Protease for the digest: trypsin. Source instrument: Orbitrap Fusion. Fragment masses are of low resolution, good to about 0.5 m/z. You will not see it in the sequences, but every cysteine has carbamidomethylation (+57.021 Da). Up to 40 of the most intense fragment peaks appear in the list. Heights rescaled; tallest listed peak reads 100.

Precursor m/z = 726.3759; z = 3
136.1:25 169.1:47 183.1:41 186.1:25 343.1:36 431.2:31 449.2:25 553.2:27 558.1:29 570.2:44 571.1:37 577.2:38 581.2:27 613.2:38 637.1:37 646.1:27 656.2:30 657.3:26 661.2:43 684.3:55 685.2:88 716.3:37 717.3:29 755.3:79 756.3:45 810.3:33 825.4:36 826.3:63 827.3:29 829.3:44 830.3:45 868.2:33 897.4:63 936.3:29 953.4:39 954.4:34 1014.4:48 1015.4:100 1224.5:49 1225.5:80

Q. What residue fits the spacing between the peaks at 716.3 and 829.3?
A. The difference is 113.0, which corresponds to leucine or isoleucine (L/I), residue mass 113.1.

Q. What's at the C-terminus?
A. Residue: arginine (R).

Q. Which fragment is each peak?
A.
* 553.2 = y_4
* 716.3 = y_5 +Y
* 829.3 = y_6 +L
* 1014.4 = y_8 +NA
* 1224.5 = y_10 +PL
* 613.2 = y_10++
* 343.1 = b_3 +RAD
* 570.2 = b_5 +IN
* 684.3 = b_6 +N
* 755.3 = b_7 +A
* 953.4 = b_9 +PT
* 936.3 = b_9-NH3
* 656.2 = a_6
* 136.1 = immonium Y
* 756.3 = b_7 isotope

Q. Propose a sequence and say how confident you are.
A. {"RADINNAPTPLNALYYSQR": 0.99}

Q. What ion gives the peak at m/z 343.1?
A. The ion observed at m/z 343.1 is b_3. It represents the first 3 residues (RAD), charge 1+.

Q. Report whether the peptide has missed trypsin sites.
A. Yes, 1; the enzyme did not cut after R1.

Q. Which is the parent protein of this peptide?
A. NADH:flavin oxidoreductase/NADH oxidase (Tery_3133, Q10ZR1), residues 30 to 48.

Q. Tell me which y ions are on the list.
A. y4, y5, y6, y8 and y10.